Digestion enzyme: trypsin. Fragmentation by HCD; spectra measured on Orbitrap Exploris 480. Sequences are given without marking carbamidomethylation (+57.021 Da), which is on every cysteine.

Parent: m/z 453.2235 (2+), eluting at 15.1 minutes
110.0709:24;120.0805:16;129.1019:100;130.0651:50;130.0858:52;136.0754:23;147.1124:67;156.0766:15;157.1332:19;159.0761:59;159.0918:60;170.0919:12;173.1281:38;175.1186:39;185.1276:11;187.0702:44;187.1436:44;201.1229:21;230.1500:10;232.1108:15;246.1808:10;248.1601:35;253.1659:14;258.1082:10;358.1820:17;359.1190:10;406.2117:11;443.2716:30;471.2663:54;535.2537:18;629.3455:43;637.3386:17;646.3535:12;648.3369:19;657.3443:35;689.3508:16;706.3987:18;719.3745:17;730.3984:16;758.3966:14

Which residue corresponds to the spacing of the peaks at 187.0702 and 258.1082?
Taking the difference yields 71.0380, in agreement with alanine (A), residue mass 71.0371.

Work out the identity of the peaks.
129.1019 (y1-H2O), 130.0858 (y1-NH3), 147.1124 (y1), 159.0761 (a2), 187.0702 (b2), 246.1808 (y2), 258.1082 (b3), 406.2117 (y3), 535.2537 (y4), 648.3369 (y5), 719.3745 (y6)

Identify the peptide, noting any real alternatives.
1) DAALECVK 0.99

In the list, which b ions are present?
b2 and b3.

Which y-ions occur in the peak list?
y1, y2, y3, y4, y5 and y6.

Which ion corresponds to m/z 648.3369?
That's y5 at m/z 648.3369, in other words the last 5 residues (LECVK), charge 1+.